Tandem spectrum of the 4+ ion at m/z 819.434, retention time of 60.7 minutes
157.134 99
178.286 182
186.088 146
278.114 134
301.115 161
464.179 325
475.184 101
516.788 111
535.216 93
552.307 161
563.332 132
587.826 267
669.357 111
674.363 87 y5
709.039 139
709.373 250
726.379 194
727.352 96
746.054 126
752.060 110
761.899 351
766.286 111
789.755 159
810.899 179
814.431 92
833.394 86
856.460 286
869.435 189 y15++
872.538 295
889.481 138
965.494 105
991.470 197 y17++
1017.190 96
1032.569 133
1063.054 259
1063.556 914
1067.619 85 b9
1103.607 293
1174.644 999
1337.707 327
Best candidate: LLLE(me)KPDMLLLDEPTNHLDAESVAWLER (very low); LLLEKPD(me)MLLLDEPTNHLDAESVAWLER (very low)
The peaks do not settle the modification site.

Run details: Origin (species): Escherichia coli. Sample details: fraction: peptide SEC fraction 5. The digestion used trypsin. MS2 spectra: HCD, acquired on Orbitrap Fusion Lumos.